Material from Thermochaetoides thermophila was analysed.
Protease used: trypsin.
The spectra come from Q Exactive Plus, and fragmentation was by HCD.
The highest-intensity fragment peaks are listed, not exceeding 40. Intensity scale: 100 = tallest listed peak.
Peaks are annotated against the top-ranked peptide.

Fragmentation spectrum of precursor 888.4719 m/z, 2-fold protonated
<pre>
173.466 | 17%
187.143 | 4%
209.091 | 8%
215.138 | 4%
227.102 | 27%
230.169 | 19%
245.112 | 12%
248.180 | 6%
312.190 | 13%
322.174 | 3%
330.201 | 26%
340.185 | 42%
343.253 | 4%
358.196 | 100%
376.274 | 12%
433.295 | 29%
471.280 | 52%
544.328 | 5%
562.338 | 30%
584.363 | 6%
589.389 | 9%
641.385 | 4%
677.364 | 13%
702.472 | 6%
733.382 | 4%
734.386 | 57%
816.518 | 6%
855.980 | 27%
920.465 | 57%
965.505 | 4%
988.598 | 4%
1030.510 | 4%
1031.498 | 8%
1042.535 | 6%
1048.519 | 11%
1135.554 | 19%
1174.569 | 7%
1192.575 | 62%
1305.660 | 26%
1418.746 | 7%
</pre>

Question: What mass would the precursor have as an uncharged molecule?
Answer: By the relation M = (m/z − 1.00728) × 2, M is 1774.929 Da.

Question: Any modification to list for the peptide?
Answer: Yes. Modification entry: acetylation on the N-terminus and a TMT 6/10/11-plex tag on K14.

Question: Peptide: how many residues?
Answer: It has 14 residues.

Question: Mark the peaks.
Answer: {"376.274": "y1", "433.295": "y2", "562.338": "y3", "677.364": "y4", "734.386": "y5", "920.465": "y6", "1048.519": "y7", "1135.554": "y8", "1192.575": "y9", "1305.660": "y10", "1418.746": "y11", "245.112": "b2", "358.196": "b3", "471.280": "b4", "584.363": "b5", "641.385": "b6", "544.328": "y3-H2O", "1030.510": "y7-H2O", "1031.498": "y7-NH3", "1174.569": "y9-H2O", "227.102": "b2-H2O", "340.185": "b3-H2O", "330.201": "a3", "187.143": "int(TI-CO)", "215.138": "int(TI)", "230.169": "whole tag"}

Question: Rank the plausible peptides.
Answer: [+42.0106]-TTIILGSQWGDEGK[+229.1629] (0.99)